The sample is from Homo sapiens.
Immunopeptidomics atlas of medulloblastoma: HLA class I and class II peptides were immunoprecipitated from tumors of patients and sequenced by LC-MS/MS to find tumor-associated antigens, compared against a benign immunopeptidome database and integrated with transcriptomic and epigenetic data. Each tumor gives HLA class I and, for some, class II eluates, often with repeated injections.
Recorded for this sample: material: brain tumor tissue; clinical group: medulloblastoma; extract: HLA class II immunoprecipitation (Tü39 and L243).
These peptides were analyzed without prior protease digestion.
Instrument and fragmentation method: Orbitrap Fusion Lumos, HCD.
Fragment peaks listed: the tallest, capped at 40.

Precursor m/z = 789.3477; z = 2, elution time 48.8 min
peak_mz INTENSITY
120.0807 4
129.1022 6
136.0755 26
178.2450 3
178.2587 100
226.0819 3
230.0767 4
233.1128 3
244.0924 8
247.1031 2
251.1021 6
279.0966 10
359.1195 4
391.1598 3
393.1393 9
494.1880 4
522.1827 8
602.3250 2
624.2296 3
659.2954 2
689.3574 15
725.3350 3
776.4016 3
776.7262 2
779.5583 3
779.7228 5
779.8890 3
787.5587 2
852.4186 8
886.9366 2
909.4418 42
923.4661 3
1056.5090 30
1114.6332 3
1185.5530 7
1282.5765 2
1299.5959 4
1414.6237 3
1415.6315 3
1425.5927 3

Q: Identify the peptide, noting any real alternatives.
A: YDNEFGYSNRVVD
Probability: 99%

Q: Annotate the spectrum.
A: 233.1128 (y2); 602.3250 (y5); 689.3574 (y6); 852.4186 (y7); 909.4418 (y8); 1056.5090 (y9); 1185.5530 (y10); 1299.5959 (y11); 1414.6237 (y12); 279.0966 (b2); 393.1393 (b3); 522.1827 (b4); 1282.5765 (y11-NH3); 251.1021 (a2); 494.1880 (a4); 226.0819 (int NE-H2O); 230.0767 (int DN); 244.0924 (int NE); 359.1195 (int DNE); 391.1598 (int NEF); 120.0807 (imm(F)); 136.0755 (imm(Y)); 1415.6315 (y12 iso1)

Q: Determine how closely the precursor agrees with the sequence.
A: Theoretical m/z 789.3470; mass error +0.9 ppm.

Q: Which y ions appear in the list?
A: y2, y5, y6, y7, y8, y9, y10, y11 and y12.